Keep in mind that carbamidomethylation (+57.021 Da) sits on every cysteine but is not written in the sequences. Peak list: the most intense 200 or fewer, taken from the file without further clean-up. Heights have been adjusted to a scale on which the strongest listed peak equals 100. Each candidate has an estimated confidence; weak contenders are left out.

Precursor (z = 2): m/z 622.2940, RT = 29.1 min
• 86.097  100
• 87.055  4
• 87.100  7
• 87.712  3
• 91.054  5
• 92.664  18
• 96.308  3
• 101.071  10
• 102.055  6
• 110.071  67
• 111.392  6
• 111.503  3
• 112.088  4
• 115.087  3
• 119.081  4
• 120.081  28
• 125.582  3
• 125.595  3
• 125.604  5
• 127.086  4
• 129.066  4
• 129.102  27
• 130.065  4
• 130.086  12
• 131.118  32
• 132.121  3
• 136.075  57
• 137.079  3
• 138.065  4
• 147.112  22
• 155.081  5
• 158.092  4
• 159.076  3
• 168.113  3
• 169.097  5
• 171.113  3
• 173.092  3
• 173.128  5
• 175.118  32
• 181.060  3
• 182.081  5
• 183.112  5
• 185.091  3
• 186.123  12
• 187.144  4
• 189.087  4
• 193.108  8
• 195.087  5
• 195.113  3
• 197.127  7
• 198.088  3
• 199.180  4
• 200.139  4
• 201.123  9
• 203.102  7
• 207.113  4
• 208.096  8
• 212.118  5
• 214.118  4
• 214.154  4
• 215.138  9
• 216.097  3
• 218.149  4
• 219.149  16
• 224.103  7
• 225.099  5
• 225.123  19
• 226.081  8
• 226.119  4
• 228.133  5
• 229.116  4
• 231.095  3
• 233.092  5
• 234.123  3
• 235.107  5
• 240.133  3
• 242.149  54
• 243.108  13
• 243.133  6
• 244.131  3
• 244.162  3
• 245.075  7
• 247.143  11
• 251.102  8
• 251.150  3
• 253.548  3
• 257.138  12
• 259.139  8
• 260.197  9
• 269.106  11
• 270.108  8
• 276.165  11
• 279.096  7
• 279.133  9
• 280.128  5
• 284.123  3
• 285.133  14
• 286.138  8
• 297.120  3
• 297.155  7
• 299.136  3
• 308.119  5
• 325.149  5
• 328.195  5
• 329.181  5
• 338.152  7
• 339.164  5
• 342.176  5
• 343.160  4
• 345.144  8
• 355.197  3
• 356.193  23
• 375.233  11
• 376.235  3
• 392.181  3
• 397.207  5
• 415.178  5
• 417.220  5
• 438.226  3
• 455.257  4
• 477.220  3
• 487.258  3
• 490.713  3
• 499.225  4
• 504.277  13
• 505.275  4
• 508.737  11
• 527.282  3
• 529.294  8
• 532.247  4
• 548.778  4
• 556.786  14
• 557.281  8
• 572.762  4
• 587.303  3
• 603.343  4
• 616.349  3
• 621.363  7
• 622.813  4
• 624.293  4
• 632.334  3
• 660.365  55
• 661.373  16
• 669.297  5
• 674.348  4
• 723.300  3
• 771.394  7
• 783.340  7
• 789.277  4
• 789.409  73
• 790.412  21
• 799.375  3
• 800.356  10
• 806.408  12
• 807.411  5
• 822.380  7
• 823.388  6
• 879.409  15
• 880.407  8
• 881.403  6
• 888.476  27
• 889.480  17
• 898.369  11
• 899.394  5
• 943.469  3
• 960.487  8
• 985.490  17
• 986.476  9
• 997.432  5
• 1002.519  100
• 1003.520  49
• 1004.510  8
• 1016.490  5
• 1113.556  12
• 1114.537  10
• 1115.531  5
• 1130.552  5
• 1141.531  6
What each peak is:
87.06 → imm(N)
101.07 → imm(Q)
110.07 → imm(H)
112.09 → imm(R-NH3)
120.08 → imm(F)
158.09 → y1-NH3
175.12 → y1
219.15 → a2
247.14 → b2
328.20 → b3-H2O
392.18 → y6++
417.22 → y3
490.71 → y8-NH3++
499.23 → y8++
532.25 → y4
572.76 → y9++
669.30 → y5
783.34 → y6
898.37 → y7
997.43 → y8
Proposed peptide: VFVDNHDNQR
Confidence: likely
Measured neutral mass: 1242.573 Da

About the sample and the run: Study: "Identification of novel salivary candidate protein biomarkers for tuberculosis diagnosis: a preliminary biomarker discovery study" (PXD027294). The sample was sourced from Homo sapiens. Sample conditions: material: saliva. Proteins were digested with trypsin. Spectra were acquired by HCD fragmentation; the instrument was Q Exactive.